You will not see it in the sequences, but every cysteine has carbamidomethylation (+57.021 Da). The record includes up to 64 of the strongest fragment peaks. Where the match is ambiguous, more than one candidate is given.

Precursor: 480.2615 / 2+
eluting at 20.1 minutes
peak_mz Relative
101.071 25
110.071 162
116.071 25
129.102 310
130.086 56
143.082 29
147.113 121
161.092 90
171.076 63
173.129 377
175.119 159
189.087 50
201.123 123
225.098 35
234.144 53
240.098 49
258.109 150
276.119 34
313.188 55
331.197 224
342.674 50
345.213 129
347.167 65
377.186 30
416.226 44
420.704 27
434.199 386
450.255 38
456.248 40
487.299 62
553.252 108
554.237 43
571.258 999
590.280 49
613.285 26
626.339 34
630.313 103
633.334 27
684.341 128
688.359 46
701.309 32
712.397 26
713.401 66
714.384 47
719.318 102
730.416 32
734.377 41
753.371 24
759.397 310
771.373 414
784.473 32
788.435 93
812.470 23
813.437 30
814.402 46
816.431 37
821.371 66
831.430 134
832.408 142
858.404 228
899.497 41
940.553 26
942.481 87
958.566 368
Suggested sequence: TVASQQPTK
Confidence in the match: 95%
Also possible: none in contention
Precursor error: +0.1 ppm | Intensity explained: 22% | Backbone bonds with an ion: 4 of 8 | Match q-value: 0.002 | Neutral mass: 958.508 Da | Residues whose order the peaks leave open: T1-V2, S4-Q6, P7-T8
Assignments:
  173.129 a2+
  129.102 y1-H2O+
  759.397 y7+
  345.213 y3+
  201.123 b2+
  147.113 y1+
  130.086 y1-NH3+
  688.359 y6+
  456.248 y4-NH3+
  101.071 imm. Q
Likely co-fragmented peptide: TSSIHSGDR/2 at m/z 480.23, with y1+ 175.119, b2+ 189.087, b3+ 276.119, y3+ 347.167, y4+ 434.199, y5+ 571.258, y6+ 684.341, y7+ 771.373, y8+ 858.404

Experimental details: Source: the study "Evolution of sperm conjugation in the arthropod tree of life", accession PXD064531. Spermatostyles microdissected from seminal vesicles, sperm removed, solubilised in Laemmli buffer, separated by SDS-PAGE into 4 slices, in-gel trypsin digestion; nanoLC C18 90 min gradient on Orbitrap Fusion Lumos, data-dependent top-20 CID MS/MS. The sample: organism: Cuerna striata; material: spermatostyles (pooled from several males); extract: SDS-PAGE gel slice, in-gel tryptic digest; fraction: gel slice 2. Protein cleavage by trypsin. The instrument in this experiment was Orbitrap Fusion Lumos.